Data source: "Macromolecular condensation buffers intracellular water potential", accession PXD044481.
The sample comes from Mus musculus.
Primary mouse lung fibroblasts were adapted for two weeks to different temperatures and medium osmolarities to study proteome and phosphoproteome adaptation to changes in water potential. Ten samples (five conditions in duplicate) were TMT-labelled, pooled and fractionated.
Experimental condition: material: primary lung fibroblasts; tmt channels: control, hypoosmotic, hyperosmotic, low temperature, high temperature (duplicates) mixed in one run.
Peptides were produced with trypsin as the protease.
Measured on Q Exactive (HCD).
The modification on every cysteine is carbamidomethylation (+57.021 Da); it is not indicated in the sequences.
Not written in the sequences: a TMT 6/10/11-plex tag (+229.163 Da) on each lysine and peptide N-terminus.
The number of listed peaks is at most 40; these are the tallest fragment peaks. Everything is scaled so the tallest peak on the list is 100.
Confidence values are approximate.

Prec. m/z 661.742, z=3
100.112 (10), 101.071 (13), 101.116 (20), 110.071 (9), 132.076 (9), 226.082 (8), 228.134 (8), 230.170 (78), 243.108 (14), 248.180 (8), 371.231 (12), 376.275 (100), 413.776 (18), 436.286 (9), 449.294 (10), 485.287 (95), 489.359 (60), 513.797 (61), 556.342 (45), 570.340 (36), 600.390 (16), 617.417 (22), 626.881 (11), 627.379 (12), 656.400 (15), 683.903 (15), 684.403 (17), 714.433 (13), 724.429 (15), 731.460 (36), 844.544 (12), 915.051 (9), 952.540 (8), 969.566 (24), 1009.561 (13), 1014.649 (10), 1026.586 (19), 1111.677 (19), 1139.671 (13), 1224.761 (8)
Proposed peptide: LRQNLDGLLNQLK, 99%
Modified residues: only the fixed ones
Matched intensity: 86%
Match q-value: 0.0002
Protein: Cytoplasmic dynein 1 heavy chain 1 (Dync1h1, Q9JHU4)
Residues whose order the peaks leave open: L1-N4, L5-D6
Matched peaks: 376.275 (y1), 485.287 (b6^2), 230.170 (cleaved tag), 513.797 (b7^2), 489.359 (y2), 556.342 (y8-H2O^2), 731.460 (y4), 570.340 (b8^2), 969.566 (b6), 617.417 (y3), 1026.586 (b7), 1111.677 (a8), 684.403 (b10^2+i), 600.390 (y3-NH3), 683.903 (b10^2), 724.429 (b4-NH3), 243.108 (int QN), 1139.671 (b8), 1009.561 (b7-NH3), 101.071 (imm(Q)), 714.433 (y4-NH3), 627.379 (b9^2+i), 844.544 (y5), 371.231 (b4^2), 626.881 (b9^2), 1014.649 (y7), 952.540 (b6-NH3), 228.134 (int NL)